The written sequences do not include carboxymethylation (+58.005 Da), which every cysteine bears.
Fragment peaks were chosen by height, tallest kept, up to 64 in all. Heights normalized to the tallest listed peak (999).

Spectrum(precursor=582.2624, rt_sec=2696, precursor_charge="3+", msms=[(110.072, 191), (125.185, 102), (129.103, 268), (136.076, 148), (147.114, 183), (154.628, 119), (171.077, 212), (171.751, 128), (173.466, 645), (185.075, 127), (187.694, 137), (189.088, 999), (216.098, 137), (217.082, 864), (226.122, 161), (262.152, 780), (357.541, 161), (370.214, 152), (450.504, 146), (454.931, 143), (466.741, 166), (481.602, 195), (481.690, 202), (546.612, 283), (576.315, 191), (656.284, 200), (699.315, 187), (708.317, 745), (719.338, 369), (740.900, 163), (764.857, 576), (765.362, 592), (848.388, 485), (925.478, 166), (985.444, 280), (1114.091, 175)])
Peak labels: immonium H at 110.07, a2 at 189.09, int(SQ) at 216.10, b2 at 217.08, y2 at 262.15, y11-NH3 2+ at 656.28, y12-H2O 2+ at 699.32, y12 2+ at 708.32, y6 at 719.34, y13 2+ at 764.86, y13 2+ M+1 at 765.36, y7 at 848.39, y8 at 985.44
Shortlist:
1. SELSQSQHEVNEDSR - fairly high
Modifications: none | Precursor mass error: -0.4 ppm | Intensity explained: 59% | Bonds covered: 6 of 14 | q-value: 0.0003 | Organism: Homo sapiens | Order taken from the database: S1-E2, S4-Q7, V10-D13, S14-R15

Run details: The biological material was derived from Homo sapiens. BioID proximity labelling in immortalized human podocytes with BirA-tagged RhoA, Rac1 and Cdc42 baits. Baits cover wild-type, nucleotide-free and constitutively active forms to map interactors of each nucleotide state. Conditions of this sample: material: immortalized podocytes, streptavidin pulldown; treatment: BioID bait Rac1; genotype: wild type. Protease for the digest: trypsin. Spectra from Orbitrap Fusion.